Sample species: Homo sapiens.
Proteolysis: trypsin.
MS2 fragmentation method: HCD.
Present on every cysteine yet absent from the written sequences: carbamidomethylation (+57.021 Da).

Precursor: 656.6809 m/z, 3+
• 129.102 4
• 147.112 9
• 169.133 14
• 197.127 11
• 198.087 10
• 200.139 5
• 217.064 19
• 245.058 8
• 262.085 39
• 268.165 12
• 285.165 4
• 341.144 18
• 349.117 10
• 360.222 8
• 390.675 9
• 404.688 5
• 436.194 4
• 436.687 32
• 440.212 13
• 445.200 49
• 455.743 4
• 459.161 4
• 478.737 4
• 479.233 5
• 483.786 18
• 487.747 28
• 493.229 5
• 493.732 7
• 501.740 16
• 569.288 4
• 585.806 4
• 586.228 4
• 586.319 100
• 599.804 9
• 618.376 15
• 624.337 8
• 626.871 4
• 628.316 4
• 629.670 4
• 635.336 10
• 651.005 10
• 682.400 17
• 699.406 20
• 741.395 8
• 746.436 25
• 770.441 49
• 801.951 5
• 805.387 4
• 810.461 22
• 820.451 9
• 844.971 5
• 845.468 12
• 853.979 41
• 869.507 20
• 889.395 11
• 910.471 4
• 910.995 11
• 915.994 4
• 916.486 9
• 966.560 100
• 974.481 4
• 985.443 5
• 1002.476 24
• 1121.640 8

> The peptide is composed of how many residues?
The peptide has 17 residues.

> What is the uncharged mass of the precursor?
Neutral mass = 3 × (m/z − 1.00728) = 1967.021 Da.

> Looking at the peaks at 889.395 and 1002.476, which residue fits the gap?
A residue mass of 113.084, that of leucine or isoleucine (L/I), matches the observed gap of 113.081.

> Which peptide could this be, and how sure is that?
M[Oxidation]NSQQQRIPVALPENVK (99%)

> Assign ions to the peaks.
y1-H2O+ at 129.102; y1+ at 147.112; internal-PV-CO at 169.133; internal-PV at 197.127; b2-CH4SO+ at 198.087; b2-NH3+ at 245.058; b2+ at 262.085; internal-PVA at 268.165; internal-QR at 285.165; internal-PEN at 341.144; b3+ at 349.117; y3+ at 360.222; b7-H2O++ at 436.194; b7-NH3++ at 436.687; internal-PENV at 440.212; b7++ at 445.200; b4-H2O+ at 459.161; y9++ at 483.786; b8-NH3++ at 493.229; b8++ at 501.740; y5-NH3+ at 569.288; y5+ at 586.319; b10++ at 599.804; y11++ at 618.376; parent-NH3+++ at 651.005; y12++ at 682.400; y6+ at 699.406; y13++ at 746.436; y7+ at 770.441; y14-NH3++ at 801.951; y14++ at 810.461; y15-H2O++ at 844.971; y15-NH3++ at 845.468; y15++ at 853.979; y8+ at 869.507; b7+ at 889.395; y16++ at 910.995; y9+ at 966.560; a8+ at 974.481; b8-NH3+ at 985.443; b8+ at 1002.476

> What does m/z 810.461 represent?
m/z 810.461 is y14++: the last 14 residues (QQQRIPVALPENVK), charge 2+.

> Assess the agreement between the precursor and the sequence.
theoretical_mz=656.6826; error=-2.5 ppm.